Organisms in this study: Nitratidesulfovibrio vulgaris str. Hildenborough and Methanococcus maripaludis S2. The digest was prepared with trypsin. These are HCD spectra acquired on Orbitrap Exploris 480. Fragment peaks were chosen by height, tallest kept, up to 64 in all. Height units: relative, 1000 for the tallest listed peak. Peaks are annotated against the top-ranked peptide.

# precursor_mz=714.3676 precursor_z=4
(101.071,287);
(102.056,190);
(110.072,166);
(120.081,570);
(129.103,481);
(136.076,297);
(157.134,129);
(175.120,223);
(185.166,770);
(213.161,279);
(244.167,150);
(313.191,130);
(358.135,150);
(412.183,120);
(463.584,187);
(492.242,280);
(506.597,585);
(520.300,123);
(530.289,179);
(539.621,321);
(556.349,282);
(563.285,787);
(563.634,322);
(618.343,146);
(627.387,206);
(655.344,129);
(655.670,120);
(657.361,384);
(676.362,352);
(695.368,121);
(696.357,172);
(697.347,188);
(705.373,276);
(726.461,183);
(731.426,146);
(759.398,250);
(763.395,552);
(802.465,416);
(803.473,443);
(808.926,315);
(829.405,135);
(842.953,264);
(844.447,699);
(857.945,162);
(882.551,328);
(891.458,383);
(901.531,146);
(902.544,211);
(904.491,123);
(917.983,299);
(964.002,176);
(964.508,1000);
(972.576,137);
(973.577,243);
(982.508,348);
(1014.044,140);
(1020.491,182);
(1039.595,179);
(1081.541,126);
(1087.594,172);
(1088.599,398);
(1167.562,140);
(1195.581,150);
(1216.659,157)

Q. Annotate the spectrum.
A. 101.071 imm. Q | 102.056 imm. E | 110.072 imm. H | 120.081 imm. F | 175.120 y1+ | 313.191 b6++ | 463.584 b13+++ | 492.242 y3+ | 506.597 b14+++ | 520.300 b10++ | 539.621 b15+++ | 563.285 y4+ | 655.344 b18+++ | 676.362 y5+ | 759.398 b14++ | 763.395 y6+ | 808.926 b15++ | 844.447 b16++ | 891.458 y7+ | 917.983 b17++ | 982.508 b18++ | 1020.491 y8+ | 1039.595 b10+ | 1081.541 b20-NH3++ | 1167.562 y9+

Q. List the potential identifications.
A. RGVKPSATLEPHDEVAFEQSLAWMR - 99%
Further peaks fit a co-eluting peptide: AGNDVYSYEFIGVVAPSKPK/3 at m/z 714.37, with 244.167 y2+ | 358.135 b4+ | 556.349 y5+ | 627.387 y6+ | 882.551 y9+